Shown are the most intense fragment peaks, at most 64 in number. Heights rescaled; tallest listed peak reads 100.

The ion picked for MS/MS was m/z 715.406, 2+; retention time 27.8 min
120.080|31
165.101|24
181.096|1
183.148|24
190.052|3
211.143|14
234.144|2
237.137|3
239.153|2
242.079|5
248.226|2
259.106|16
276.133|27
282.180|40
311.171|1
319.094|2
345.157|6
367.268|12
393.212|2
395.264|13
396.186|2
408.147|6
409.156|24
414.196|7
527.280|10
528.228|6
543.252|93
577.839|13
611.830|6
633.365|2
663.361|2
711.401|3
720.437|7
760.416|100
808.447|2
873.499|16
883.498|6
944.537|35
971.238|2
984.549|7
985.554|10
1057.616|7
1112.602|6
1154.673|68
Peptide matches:
#1 FQPIAIPTSQISK (99%)
Matched intensity: 63%; Bond coverage: 7 of 12; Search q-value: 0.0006; Source protein: PTHB1 N-terminus-containing protein (SS50377_12205, V6M3E6); Protein's organism: Spironucleus salmonicida; Neutral mass: 1428.797 Da; Order not shown by the fragments: F1-Q2, T8-I11, S12-K13
Ion assignments: 760.42 = y7, 1154.67 = y11, 282.18 = internal PIA, 944.54 = y9, 120.08 = imm(F), 276.13 = b2, 183.15 = internal PI-28, 873.50 = y8, 259.11 = b2-17, 211.14 = internal PI, 577.84 = y11^2+, 395.26 = internal PIAI, 527.28 = internal PTSQI, 414.20 = internal PTSQ, 1057.62 = y10, 234.14 = y2, 663.36 = y6

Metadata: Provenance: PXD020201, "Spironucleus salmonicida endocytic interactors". The sample was taken from Spironucleus salmonicida. Sample details: extract: native anti-HA co-immunoprecipitation eluate. Digested with trypsin. MS instrument: Orbitrap Fusion Lumos.